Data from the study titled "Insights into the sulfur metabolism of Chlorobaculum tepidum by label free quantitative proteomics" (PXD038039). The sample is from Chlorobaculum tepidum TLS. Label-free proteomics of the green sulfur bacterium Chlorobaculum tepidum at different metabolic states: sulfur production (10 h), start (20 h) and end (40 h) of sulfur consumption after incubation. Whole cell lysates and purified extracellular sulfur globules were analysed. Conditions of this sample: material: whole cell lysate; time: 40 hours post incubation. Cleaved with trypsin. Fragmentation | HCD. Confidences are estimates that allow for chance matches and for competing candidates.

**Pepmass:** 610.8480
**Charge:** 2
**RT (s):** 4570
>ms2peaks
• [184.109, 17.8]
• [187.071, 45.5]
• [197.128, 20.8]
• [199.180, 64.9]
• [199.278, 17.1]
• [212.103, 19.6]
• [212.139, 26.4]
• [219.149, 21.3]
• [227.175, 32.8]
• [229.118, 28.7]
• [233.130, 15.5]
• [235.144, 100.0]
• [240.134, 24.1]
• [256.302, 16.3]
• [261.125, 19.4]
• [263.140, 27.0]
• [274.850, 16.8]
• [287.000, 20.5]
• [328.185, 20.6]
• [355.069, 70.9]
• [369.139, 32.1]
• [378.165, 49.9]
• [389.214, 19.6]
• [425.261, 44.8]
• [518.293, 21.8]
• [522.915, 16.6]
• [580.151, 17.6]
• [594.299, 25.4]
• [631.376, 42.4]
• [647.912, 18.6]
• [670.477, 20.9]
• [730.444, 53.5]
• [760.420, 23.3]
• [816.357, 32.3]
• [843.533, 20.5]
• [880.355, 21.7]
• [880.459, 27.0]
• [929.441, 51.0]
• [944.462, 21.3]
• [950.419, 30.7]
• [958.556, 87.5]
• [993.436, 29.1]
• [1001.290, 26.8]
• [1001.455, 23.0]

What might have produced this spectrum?
VYDLVINKEK (prob. 0.99)

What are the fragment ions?
a2 at 235.14; b2 at 263.14; int(DLV) at 328.19; b3 at 378.17; y4 at 518.29; y5 at 631.38; y6 at 730.44; y7 at 843.53; y8 at 958.56

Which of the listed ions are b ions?
b2 and b3.

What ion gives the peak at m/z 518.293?
At m/z 518.293 the ion is y4, which denotes the last 4 residues (NKEK), charge 1+.

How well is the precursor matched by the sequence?
From the calculated m/z, 610.8479, an error of +0.2 ppm follows.

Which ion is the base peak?
The m/z 235.144 peak is a2, meaning the first 2 residues (VY), charge 1+, minus CO.